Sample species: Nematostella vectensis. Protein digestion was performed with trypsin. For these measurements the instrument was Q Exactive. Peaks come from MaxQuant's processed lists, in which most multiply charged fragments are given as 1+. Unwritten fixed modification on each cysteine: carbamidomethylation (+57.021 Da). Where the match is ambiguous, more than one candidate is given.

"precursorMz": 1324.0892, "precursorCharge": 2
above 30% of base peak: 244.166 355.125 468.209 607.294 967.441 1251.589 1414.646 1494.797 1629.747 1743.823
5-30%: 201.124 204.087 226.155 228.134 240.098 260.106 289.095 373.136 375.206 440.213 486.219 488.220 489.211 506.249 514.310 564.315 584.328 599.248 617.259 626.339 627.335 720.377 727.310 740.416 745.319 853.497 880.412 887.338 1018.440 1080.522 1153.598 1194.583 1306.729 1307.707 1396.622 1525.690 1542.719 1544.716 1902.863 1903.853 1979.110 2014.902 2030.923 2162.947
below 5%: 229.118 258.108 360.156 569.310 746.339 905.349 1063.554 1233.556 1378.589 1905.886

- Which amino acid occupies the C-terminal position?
  Lysine, K.

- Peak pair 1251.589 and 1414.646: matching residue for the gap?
  Observed difference: 163.057. Matching residue: tyrosine (Y). Residue mass: 163.063.

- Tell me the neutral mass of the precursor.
  (m/z − 1.00728) × 2 = 2646.164 Da.

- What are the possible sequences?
  - EQDLMQCLSQYGNISCITMMPK, probability 99%

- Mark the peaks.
  internal LS (201.124), y2-H2O+ (226.155), internal NI (228.134), internal DL (229.118), b2-H2O+ (240.098), y2+ (244.166), b2+ (258.108), internal MQ (260.106), internal QC (289.095), b3-H2O+ (355.125), internal DLM (360.156), b3+ (373.136), y3+ (375.206), b4-H2O+ (468.209), b4+ (486.219), internal QDLM (488.220), internal QCLS (489.211), y4+ (506.249), b5-H2O+ (599.248), y5+ (607.294), b5+ (617.259), y6+ (720.377), b6-H2O+ (727.310), b6+ (745.319), y7+ (880.412), b7-H2O+ (887.338), b7+ (905.349), y8+ (967.441), b8+ (1018.440), y9+ (1080.522), y10+ (1194.583), y11+ (1251.589), b11-H2O+ (1378.589), y12+ (1414.646), y13-NH3+ (1525.690), y13+ (1542.719), y14+ (1629.747), y16+ (1902.863), y17+ (2030.923)

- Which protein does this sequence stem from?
  RRM domain-containing protein (NEMVEDRAFT_v1g244049, A7SAW4), residues 61 to 82.

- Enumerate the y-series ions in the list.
  y2, y3, y4, y5, y6, y7, y8, y9, y10, y11, y12, y13, y14, y16 and y17.

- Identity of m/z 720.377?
  The annotation at m/z 720.377 is y6+, which stands for the last 6 residues (ITMMPK), charge 1+.